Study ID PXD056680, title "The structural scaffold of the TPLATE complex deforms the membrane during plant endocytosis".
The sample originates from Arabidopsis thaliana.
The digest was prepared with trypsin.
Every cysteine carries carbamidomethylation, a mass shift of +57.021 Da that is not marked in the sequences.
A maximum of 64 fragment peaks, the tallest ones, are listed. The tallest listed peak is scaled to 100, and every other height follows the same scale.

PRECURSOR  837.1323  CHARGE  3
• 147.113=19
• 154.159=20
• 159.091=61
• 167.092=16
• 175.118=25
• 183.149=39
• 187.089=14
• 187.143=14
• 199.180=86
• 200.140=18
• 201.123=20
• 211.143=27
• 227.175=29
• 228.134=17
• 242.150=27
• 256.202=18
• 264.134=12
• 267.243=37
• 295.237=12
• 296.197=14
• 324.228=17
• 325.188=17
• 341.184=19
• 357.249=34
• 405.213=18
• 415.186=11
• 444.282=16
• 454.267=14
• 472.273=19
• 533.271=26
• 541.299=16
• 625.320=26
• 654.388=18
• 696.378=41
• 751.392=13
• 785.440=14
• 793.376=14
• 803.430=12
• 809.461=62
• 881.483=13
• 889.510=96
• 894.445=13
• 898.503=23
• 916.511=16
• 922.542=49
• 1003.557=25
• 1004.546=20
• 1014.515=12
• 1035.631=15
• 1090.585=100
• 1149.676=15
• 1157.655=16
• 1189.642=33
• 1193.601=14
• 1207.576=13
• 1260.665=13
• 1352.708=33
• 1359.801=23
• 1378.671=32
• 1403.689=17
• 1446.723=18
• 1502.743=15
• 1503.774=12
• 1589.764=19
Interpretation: ISGTLLSLMIQYVSNPD(-h2o)LPQPLK
Conf.: very low
Fragment ions:
- y1, 147.113
- b2, 201.123
- b4-H2O, 341.184
- y3, 357.249
- internal IQY, 405.213
- a5, 444.282
- b5-H2O, 454.267
- b5, 472.273
- internal PD(-h2o)LPQ, 533.271
- b7-H2O, 654.388
- y8, 889.510
- b9-H2O, 898.503
- b9, 916.511
- y9, 1003.557
- y10, 1090.585
- b11, 1157.655
- y11, 1189.642
- y12, 1352.708